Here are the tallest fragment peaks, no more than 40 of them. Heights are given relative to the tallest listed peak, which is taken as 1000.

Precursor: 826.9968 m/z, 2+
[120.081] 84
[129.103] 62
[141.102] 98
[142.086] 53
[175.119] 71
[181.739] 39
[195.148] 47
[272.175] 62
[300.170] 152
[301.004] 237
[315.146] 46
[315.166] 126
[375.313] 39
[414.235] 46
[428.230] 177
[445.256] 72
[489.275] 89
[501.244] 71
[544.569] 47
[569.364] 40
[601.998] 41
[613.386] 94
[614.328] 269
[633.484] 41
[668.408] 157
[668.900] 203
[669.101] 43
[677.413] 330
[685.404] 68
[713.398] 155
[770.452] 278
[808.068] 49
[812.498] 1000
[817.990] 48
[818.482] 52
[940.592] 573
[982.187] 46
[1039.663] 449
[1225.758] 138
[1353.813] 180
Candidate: LWQK(+58.01)VKPLLNVTR 0.75
Neutral mass: 1651.979 Da
What each peak is:
ion	m/z
y1+	175.12
a2+	272.18
b2+	300.17
int WQ	315.15
int QK(+58.01)	315.17
int QK(+58.01)V	414.24
b3+	428.23
y4+	489.28
int WQK(+58.01)	501.24
y10++	613.39
b4+	614.33
y11-H2O++	668.41
y11-NH3++	668.90
y11++	677.41
a5+	685.40
b5+	713.40
y12++	770.45
y7+	812.50
prec-H2O++	817.99
prec-NH3++	818.48
y8+	940.59
y9+	1039.66
y10+	1225.76
y11+	1353.81

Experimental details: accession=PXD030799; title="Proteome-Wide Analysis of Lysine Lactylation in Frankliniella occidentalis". Species sampled: Frankliniella sp. BIOUG14947-G11. Recorded for this sample: material: whole insect; extract: anti-lactyllysine immunoaffinity enrichment. Proteins were subjected to digestion with trypsin. The instrument in this experiment was Q Exactive HF; ions were fragmented by HCD.